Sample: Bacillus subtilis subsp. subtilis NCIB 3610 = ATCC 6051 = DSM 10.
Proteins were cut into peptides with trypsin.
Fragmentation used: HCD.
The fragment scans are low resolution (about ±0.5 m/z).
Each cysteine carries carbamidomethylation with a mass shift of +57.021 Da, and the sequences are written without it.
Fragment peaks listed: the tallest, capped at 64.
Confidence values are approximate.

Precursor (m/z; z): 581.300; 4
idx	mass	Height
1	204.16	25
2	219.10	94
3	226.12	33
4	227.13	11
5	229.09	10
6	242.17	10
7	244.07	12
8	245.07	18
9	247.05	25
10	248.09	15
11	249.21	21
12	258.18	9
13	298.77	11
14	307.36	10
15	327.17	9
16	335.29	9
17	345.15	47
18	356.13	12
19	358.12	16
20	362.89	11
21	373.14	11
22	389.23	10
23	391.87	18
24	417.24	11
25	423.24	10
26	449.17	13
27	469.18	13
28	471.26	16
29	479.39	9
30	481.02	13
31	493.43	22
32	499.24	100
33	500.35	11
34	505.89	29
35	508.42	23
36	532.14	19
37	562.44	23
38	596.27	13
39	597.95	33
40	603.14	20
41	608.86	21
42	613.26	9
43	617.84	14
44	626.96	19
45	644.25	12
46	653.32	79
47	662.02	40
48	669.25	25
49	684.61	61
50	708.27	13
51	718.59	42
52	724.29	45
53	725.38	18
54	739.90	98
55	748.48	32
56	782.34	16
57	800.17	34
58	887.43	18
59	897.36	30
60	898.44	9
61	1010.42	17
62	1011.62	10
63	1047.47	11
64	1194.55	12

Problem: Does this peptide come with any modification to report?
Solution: Negative.

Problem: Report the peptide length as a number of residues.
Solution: Its length is 20 residues.

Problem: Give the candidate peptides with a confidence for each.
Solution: KAEGLPQYIQFSDHSIYPTK (confidence 99%)

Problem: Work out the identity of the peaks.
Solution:
m/z 345.15: y3
m/z 508.42: y4
m/z 708.27: y6
m/z 423.24: y7^2
m/z 1047.47: y9
m/z 1194.55: y10
m/z 597.95: y10^2
m/z 662.02: y11^2
m/z 718.59: y12^2
m/z 479.39: y12^3
m/z 800.17: y13^2
m/z 608.86: y15^3
m/z 499.24: b5
m/z 596.27: b6
m/z 298.77: b6^2
m/z 724.29: b7
m/z 362.89: b7^2
m/z 887.43: b8
m/z 327.17: y3-H2O
m/z 471.26: a5
m/z 500.35: b5 M+1
m/z 725.38: b7 M+1

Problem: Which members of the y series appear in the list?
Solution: y3, y4, y6, y7, y9, y10, y11, y12, y13 and y15.

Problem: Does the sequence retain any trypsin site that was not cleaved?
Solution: The enzyme failed to cut after K1, giving a count of 1.